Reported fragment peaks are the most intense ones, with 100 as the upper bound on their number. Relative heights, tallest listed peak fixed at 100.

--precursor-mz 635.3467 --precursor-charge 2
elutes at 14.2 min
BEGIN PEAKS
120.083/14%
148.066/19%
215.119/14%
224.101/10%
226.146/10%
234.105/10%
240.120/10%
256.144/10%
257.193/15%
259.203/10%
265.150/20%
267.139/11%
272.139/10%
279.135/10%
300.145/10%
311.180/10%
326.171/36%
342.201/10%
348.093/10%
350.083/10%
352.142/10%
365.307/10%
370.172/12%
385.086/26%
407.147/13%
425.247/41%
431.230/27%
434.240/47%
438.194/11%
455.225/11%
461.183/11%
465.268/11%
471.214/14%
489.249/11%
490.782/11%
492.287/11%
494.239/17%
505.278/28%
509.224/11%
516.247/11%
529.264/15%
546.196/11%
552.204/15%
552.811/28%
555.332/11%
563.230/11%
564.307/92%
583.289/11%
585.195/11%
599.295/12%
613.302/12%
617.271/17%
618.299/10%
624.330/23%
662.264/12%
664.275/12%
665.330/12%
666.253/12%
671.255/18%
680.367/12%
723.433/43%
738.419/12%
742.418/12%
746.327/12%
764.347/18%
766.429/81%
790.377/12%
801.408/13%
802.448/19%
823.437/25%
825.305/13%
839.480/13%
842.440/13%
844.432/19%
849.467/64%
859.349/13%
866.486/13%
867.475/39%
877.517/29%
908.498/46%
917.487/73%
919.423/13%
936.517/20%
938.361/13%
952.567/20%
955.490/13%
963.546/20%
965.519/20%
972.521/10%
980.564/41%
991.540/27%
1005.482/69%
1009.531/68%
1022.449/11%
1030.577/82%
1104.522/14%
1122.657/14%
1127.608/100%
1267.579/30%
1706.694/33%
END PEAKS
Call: AAPIDRVGQTIE, probability 0.99
Precursor mass error: +5.0 ppm; Protein: Heterogeneous nuclear ribonucleoprotein M (HNRNPM, P52272); Protein positions: 498-509; Taxon: Homo sapiens; Order not shown by the fragments: G8-Q9
Peak identities: y(1) (148.07); internal PID (326.17); b(10)++ (505.28); y(5)-H2O (529.26); b(11)-H2O++ (552.81); y(10)++ (564.31); b(6) (624.33); b(7) (723.43); y(7) (802.45); b(9) (908.50); y(8) (917.49); b(10)-H2O (991.54); b(10) (1009.53); y(9) (1030.58); b(11) (1122.66); y(10) (1127.61)

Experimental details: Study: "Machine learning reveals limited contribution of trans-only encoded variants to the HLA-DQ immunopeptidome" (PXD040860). The sample derives from Homo sapiens. Conditions of this sample: run type: fraction series; strain: IHW09063; material: HLA-homozygous B lymphoblastoid cells; medium: RPMI with 15% fetal bovine serum and sodium pyruvate; extract: HLA-DQ-bound peptides (SPVL3 antibody affinity eluate); fraction: RP-HPLC fraction 18. The workflow contained no protease digestion step. MS/MS acquired on TripleTOF 5600.